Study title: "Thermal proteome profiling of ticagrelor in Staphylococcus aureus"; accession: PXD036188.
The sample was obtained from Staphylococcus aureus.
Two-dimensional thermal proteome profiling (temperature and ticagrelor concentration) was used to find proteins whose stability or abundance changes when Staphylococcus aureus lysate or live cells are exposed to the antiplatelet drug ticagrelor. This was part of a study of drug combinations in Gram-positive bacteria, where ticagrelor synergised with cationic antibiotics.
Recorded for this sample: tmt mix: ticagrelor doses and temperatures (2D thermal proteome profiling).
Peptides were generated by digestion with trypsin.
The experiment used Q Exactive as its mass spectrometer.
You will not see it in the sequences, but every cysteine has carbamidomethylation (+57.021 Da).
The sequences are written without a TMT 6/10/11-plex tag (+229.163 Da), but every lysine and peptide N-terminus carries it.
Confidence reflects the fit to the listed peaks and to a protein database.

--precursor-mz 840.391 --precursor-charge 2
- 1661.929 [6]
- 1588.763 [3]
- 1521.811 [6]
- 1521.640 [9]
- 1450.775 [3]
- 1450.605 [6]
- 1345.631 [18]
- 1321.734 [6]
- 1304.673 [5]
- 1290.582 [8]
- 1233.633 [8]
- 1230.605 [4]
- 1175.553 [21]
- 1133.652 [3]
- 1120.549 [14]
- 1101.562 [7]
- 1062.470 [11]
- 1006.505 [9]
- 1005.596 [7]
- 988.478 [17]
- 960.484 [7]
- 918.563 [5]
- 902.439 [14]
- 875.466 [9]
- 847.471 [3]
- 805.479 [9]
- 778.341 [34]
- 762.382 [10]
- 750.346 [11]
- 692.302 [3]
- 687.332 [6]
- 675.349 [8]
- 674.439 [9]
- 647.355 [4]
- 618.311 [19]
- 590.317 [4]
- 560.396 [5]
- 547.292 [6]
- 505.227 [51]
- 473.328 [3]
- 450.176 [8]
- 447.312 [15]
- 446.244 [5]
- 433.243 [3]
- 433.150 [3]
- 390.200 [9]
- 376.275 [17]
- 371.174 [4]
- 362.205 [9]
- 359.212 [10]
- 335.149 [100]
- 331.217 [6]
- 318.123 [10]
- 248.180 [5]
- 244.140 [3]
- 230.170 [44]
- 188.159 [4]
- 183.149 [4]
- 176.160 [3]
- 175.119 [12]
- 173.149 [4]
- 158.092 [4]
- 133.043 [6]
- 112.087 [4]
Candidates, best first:
  CDICPLLEDCR	firm
Molecular formula: C65[13C]4H115N18[15N]O23S3 | Bond coverage: 9 of 10 | Precursor neutral mass: 1678.767 Da
What each peak is: R-NH3 immonium (112.09) | C(cam) immonium (133.04) | y1-NH3 (158.09) | y1 (175.12) | whole tag (230.17) | y2-NH3 (318.12) | y2 (335.15) | a1 (362.21) | internal ICP (371.17) | b1 (390.20) | y3-NH3 (433.15) | y3 (450.18) | b2 (505.23) | a3 (590.32) | b3 (618.31) | y5 (692.30) | a4 (750.35) | b4 (778.34) | y7 (902.44) | a6 (960.48) | b6 (988.48) | y8 (1062.47) | b7 (1101.56) | y9 (1175.55) | b8 (1230.61) | y10 (1290.58) | b9 (1345.63)